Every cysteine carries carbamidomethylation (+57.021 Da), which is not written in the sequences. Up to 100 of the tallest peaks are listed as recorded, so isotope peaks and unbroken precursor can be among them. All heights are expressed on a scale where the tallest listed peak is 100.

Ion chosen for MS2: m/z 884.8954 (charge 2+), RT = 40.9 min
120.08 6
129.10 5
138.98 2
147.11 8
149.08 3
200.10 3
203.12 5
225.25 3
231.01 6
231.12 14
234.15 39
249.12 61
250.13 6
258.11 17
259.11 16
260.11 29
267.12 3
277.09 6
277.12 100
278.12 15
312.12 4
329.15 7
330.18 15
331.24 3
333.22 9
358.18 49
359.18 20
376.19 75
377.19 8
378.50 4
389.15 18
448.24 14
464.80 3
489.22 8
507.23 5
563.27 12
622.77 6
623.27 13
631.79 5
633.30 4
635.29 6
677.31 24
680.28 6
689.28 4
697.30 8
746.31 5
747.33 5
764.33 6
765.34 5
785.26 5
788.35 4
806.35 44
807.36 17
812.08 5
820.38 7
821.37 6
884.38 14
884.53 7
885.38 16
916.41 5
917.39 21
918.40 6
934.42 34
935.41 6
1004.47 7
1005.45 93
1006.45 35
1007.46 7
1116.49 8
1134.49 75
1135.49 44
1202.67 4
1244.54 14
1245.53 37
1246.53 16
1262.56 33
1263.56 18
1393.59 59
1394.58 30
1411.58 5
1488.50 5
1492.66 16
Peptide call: EFVMQEAQQ(+0.98)NDDVSK
Confidence in the match: 98%
Runners-up: none found
Formula: C73H113N19O30S | Precursor error: +8.0 ppm | Intensity explained: 87% | Cleavages seen: 14 of 14 | Protein's organism: Homo sapiens | Precursor neutral mass: 1767.776 Da
Fragment ions: 147.11 [y1 +K], 234.15 [y2 +S], 333.22 [y3 +V], 448.24 [y4 +D], 563.27 [y5 +D], 677.31 [y6 +N], 806.35 [y7 +Q(+0.98)], 934.42 [y8 +Q], 1005.45 [y9 +A], 1134.49 [y10 +E], 1262.56 [y11 +Q], 631.79 [y11^2+], 1393.59 [y12 +M], 697.30 [y12^2+], 1492.66 [y13 +V], 820.38 [y14^2+ +F], 277.12 [b2 +EF], 376.19 [b3 +V], 507.23 [b4 +M], 635.29 [b5 +Q], 764.33 [b6 +E], 129.10 [y1-H2O], 788.35 [y7-H2O], 916.41 [y8-H2O], 917.39 [y8-NH3], 1116.49 [y10-H2O], 1244.54 [y11-H2O], 1245.53 [y11-NH3], 622.77 [y11-H2O^2+], 623.27 [y11-NH3^2+], 259.11 [b2-H2O], 358.18 [b3-H2O], 489.22 [b4-H2O], 746.31 [b6-H2O], 249.12 [a2], 200.10 [internal-AQ], 203.12 [internal-VM-CO], 231.12 [internal-VM], 258.11 [internal-QE], 260.11 [internal-MQ], 329.15 [internal-QEA], 359.18 [internal-VMQ], 389.15 [internal-MQE], 120.08 [imm(F)], 250.13 [a2 isotope], 278.12 [b2 isotope], 377.19 [b3 isotope], 765.34 [b6 isotope], 807.36 [y7 isotope], 918.40 [y8-NH3 isotope], 935.41 [y8 isotope], 1006.45 [y9 isotope], 1007.46 [y9 2nd isotope], 1135.49 [y10 isotope], 1246.53 [y11-NH3 isotope], 1263.56 [y11 isotope]

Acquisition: This one is from Homo sapiens. Enzyme: trypsin. The peptide ions were fragmented by HCD.